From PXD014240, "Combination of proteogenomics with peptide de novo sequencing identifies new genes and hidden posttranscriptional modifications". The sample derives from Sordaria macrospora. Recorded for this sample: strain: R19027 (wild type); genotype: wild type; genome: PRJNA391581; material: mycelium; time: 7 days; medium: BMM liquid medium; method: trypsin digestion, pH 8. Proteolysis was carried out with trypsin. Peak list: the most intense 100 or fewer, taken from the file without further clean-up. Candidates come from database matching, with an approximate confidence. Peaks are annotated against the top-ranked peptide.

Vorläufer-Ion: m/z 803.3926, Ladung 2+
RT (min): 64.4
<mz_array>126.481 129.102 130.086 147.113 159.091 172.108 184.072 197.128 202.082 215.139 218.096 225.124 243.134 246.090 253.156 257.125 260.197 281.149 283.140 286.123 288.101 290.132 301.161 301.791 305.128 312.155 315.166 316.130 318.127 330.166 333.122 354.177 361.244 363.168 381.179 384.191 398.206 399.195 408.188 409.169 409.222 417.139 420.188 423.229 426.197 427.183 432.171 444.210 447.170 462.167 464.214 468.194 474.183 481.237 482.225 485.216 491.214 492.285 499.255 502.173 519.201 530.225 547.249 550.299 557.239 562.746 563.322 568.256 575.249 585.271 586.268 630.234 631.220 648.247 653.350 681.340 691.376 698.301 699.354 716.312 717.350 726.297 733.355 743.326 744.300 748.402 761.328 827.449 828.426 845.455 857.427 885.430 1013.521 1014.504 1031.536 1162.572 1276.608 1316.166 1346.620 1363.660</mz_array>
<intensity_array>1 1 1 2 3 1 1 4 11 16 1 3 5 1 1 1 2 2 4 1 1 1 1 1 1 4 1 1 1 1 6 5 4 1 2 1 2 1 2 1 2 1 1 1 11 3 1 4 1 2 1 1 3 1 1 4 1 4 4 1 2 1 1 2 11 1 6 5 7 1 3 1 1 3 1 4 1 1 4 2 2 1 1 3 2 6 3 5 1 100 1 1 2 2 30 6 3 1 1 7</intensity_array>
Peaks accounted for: y1 147.11 | y2 260.20 | y3 361.24 | y4 492.29 | y5 563.32 | y6 691.38 | y7 748.40 | y8 845.46 | y8(2+) 423.23 | y9 1031.54 | y10 1162.57 | y11 1276.61 | y12 1363.66 | b2 243.13 | b3 330.17 | b4 444.21 | b5 575.25 | b6 761.33 | y1-18 129.10 | y1-17 130.09 | y8-18 827.45 | y8-17 828.43 | y9-18 1013.52 | y9-17 1014.50 | y12-17 1346.62 | b2-18 225.12 | b3-18 312.16 | b4-18 426.20 | b4-17 427.18 | b5-18 557.24 | b6-17 744.30 | a2 215.14 | internal-SN-18 184.07 | internal-SN 202.08 | internal-NM-28 218.10 | internal-NM 246.09 | internal-GQA 257.13 | internal-PGQ 283.14 | internal-MW-28 290.13 | internal-ISN 315.17 | internal-MW 318.13 | internal-SNM 333.12 | internal-PGQA 354.18 | internal-NMW 432.17 | internal-PGQAM 485.22 | internal-SNMW 519.20 | internal-PGQAMT 586.27 | W immonium 159.09
Putative peptide: EISNMWPGQAMTLK [99%]
Mods: none; Theoretical neutral mass: 1604.7691 Da; Precursor mass error: +1.0 ppm; Intensity explained: 80%; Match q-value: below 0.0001; Protein match: PABS domain-containing protein (SMACR_06606, A0A8S8ZQ55); Protein positions: 16-29; Order not fixed by the main ion series: E1-I2